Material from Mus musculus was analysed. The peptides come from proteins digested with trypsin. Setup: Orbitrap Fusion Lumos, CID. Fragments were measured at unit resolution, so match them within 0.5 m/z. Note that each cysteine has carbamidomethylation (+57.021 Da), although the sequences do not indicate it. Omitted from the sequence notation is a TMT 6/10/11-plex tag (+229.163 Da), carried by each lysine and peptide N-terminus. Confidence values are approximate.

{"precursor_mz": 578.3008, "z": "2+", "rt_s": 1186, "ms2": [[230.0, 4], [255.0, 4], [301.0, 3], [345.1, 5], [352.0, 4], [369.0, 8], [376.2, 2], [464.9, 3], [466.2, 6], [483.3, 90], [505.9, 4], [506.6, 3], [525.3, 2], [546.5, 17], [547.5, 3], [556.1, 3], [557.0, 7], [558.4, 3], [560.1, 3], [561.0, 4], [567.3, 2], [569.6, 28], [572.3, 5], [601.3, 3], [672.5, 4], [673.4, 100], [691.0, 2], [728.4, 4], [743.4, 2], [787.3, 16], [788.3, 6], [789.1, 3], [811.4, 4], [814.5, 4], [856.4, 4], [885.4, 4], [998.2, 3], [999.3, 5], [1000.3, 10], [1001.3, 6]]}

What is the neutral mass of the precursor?
That works out to 1154.587 Da: (m/z − 1.00728) × 2.

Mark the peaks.
mz,ion
369.0,y3 +PPR
483.3,y4 +N
811.4,y7 +VND
345.1,b1 +D
558.4,b3 +VN
673.4,b4 +D
787.3,b5 +N
466.2,y4-NH3
788.3,b5 iso1

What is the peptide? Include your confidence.
DVNDNPPR
Assignment confidence: 95%
Also possible: none